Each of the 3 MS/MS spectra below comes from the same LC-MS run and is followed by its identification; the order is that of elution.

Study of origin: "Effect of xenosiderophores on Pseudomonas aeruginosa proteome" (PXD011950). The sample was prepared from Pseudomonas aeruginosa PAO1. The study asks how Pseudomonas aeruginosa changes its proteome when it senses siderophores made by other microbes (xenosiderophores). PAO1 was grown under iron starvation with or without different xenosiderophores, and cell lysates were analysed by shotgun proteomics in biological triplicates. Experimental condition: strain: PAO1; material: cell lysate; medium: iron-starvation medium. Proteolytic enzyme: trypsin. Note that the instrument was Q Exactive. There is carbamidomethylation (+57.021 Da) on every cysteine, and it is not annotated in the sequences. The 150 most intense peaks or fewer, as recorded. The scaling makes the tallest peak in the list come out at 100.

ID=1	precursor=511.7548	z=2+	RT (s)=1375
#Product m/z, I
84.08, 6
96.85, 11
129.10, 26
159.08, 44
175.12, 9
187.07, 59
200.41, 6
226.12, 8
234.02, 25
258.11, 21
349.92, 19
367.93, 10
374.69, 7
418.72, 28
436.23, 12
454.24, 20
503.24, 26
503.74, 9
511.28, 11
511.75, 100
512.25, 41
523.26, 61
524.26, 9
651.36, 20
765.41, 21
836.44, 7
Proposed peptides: {"DAANKSFNR": 0.99}
Molecular formula: C42H67N15O15
Error: +0.9 ppm
Share of listed intensity explained: 80%
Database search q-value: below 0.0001
Protein match: Arginine biosynthesis bifunctional protein ArgJ (argJ, Q9HW04)
Measured neutral mass: 1021.495 Da
Order not fixed by the main ion series: F7-N8
Annotation: 175.12: y1, 436.23: y3, 523.26: y4, 651.36: y5, 765.41: y6, 836.44: y7, 418.72: y7^2+, 454.24: y8^2+, 187.07: b2, 258.11: b3, 374.69: y6-17^2+, 159.08: a2, 503.24: precursor-17^2+, 511.75: precursor^2+, 84.08: imm(K-17), 512.25: precursor^2+ M+1, 524.26: y4 M+1

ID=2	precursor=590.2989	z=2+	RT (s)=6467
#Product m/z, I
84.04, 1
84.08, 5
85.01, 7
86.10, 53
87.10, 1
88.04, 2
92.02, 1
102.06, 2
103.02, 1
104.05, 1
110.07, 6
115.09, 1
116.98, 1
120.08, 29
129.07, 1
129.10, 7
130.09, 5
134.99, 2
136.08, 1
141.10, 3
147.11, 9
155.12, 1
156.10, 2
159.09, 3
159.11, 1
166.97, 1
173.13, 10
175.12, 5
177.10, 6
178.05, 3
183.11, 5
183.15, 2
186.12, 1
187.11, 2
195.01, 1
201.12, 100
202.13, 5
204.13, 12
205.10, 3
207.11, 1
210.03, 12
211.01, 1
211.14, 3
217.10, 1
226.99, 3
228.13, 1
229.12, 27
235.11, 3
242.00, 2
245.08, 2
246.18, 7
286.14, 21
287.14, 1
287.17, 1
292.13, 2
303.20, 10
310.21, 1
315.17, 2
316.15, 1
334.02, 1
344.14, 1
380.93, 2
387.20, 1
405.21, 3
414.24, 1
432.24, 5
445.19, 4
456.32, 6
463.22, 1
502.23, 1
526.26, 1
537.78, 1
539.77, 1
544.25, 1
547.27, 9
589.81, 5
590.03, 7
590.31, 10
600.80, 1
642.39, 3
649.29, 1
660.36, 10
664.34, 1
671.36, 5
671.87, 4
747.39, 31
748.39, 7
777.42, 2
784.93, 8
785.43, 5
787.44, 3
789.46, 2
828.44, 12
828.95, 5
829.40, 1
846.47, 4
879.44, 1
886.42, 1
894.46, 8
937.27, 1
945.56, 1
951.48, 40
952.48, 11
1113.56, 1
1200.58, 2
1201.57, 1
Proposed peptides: {"DLGFSLDEVGK": 0.99}
Molecular formula: C52H82N12O19
Error: +1.1 ppm
Share of listed intensity explained: 69%
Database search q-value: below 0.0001
Protein match: Uncharacterized HTH-type transcriptional regulator PA4778 (PA4778, Q9HV30)
Measured neutral mass: 1178.583 Da
Order not fixed by the main ion series: D1-L2
Annotation: 147.11: y1, 204.13: y2, 303.20: y3, 432.24: y4, 547.27: y5, 660.36: y6, 747.39: y7, 894.46: y8, 951.48: y9, 229.12: b2, 286.14: b3, 129.10: y1-18, 130.09: y1-17, 186.12: y2-18, 187.11: y2-17, 414.24: y4-18, 502.23: b5-18, 88.04: a1, 201.12: a2, 177.10: internal GF-28, 205.10: internal GF, 207.11: internal FS-28, 235.11: internal FS, 245.08: internal DE, 292.13: internal GFS, 316.15: internal SLD, 344.14: internal DEV, 405.21: internal LGFS, 445.19: internal SLDE, 463.22: internal FSLD, 84.04: imm(E-18), 84.08: imm(K-17), 86.10: imm(L/I), 102.06: imm(E), 120.08: imm(F), 87.10: imm(L/I) M+1, 202.13: a2 M+1, 287.14: b3 M+1, 748.39: y7 M+1, 952.48: y9 M+1

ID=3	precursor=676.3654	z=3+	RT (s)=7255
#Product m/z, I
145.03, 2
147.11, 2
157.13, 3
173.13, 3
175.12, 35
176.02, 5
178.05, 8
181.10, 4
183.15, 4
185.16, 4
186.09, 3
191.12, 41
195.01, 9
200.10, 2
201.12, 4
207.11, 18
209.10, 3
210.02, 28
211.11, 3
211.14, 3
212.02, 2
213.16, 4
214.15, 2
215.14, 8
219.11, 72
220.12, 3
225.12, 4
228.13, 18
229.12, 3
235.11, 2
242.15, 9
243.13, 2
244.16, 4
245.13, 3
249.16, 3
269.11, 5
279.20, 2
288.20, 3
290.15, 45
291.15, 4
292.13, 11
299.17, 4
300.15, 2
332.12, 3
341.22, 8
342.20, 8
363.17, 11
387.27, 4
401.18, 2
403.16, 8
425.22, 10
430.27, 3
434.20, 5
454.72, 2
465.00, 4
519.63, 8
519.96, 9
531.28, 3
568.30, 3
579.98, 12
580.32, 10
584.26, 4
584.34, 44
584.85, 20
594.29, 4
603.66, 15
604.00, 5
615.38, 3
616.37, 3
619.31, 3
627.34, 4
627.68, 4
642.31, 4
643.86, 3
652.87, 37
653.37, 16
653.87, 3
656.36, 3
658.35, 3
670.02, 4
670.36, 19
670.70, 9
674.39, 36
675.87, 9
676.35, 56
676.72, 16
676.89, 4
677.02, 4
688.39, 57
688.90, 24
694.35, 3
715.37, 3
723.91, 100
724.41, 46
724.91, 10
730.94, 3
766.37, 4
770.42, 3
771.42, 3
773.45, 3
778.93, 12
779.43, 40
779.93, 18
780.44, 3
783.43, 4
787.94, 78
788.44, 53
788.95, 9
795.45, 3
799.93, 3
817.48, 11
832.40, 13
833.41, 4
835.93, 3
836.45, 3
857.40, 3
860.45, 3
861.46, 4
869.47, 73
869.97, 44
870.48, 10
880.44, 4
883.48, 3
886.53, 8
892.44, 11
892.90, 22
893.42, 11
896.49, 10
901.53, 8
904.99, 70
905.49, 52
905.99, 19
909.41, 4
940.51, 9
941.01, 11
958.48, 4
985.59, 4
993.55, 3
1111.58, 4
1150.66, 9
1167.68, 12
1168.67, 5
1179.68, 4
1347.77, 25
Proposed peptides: {"FAAYQAAHPELAAELLRR": 0.99}
Molecular formula: C92H143N27O25
Error: -0.2 ppm
Share of listed intensity explained: 67%
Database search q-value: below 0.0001
Protein match: Transketolase (tktA, Q9I5Y8)
Measured neutral mass: 2026.074 Da
Order not fixed by the main ion series: P9-E14, L15-R17
Annotation: 175.12: y1, 279.20: y4^2+, 1167.68: y10, 584.34: y10^2+, 652.87: y11^2+, 688.39: y12^2+, 723.91: y13^2+, 787.94: y14^2+, 869.47: y15^2+, 579.98: y15^3+, 904.99: y16^2+, 603.66: y16^3+, 940.51: y17^2+, 627.34: y17^3+, 219.11: b2, 290.15: b3, 1150.66: y10-17, 643.86: y11-18^2+, 778.93: y14-18^2+, 779.43: y14-17^2+, 191.12: a2, 670.36: precursor-18^3+, 200.10: internal QA, 207.11: internal AY-28, 209.10: internal AH, 215.14: internal EL-28, 225.12: internal EL-18, 235.11: internal AY, 243.13: internal EL, 292.13: internal YQ, 434.20: internal AAYQ, 220.12: b2 M+1, 291.15: b3 M+1, 580.32: y15^3+ M+1, 584.85: y10^2+ M+1, 604.00: y16^3+ M+1, 627.68: y17^3+ M+1, 653.37: y11^2+ M+1, 653.87: y11^2+ M+2, 688.90: y12^2+ M+1, 724.41: y13^2+ M+1, 724.91: y13^2+ M+2, 779.93: y14-17^2+ M+1, 780.44: y14-17^2+ M+2, 788.44: y14^2+ M+1, 788.95: y14^2+ M+2, 869.97: y15^2+ M+1, 870.48: y15^2+ M+2, 905.49: y16^2+ M+1, 905.99: y16^2+ M+2, 941.01: y17^2+ M+1